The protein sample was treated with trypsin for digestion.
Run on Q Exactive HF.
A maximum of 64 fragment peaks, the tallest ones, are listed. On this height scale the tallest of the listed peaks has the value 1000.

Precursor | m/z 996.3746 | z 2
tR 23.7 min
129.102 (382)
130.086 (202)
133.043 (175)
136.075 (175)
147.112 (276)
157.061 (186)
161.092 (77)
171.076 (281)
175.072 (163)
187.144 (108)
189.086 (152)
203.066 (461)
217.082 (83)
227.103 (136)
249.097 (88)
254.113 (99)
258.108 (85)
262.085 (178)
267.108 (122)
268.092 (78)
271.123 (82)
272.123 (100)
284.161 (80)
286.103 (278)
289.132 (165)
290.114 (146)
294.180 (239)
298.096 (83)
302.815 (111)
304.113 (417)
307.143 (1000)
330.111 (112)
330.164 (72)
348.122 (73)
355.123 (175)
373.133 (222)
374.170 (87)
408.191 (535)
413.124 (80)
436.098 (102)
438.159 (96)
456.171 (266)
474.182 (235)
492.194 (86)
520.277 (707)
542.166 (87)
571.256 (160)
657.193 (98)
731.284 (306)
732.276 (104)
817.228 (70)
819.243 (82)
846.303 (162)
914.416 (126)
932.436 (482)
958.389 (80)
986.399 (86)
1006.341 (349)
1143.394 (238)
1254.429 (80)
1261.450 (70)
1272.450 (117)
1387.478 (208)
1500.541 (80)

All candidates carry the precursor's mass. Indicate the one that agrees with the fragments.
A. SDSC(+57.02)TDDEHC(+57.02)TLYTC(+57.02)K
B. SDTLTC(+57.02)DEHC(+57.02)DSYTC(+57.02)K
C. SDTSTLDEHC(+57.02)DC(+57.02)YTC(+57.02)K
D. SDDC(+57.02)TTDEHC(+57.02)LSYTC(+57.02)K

Choice C, SDTSTLDEHC(+57.02)DC(+57.02)YTC(+57.02)K.

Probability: 99%
What each peak is:
  129.102 y1-H2O
  130.086 y1-NH3
  133.043 C(cam) immonium
  136.075 Y immonium
  147.112 y1
  161.092 internal TS-CO
  171.076 internal TS-H2O
  175.072 a2
  189.086 internal TS
  203.066 b2
  217.082 internal DT
  249.097 internal EH-H2O
  262.085 internal TC(+57.02)
  267.108 internal EH
  286.103 b3-H2O
  289.132 y2-H2O
  290.114 y2-NH3
  298.096 internal HC(+57.02)
  304.113 b3
  307.143 y2
  330.164 internal TLD
  373.133 b4-H2O
  408.191 y3
  413.124 internal HC(+57.02)D
  436.098 internal C(+57.02)DC(+57.02)
  474.182 b5-H2O
  492.194 b5
  542.166 internal DEHC(+57.02)
  571.256 y4
  731.284 y5
  846.303 y6
  986.399 b9
  1006.341 y7
  1143.394 y8
  1254.429 y9-H2O
  1261.450 b11
  1272.450 y9
  1387.478 y10
  1500.541 y11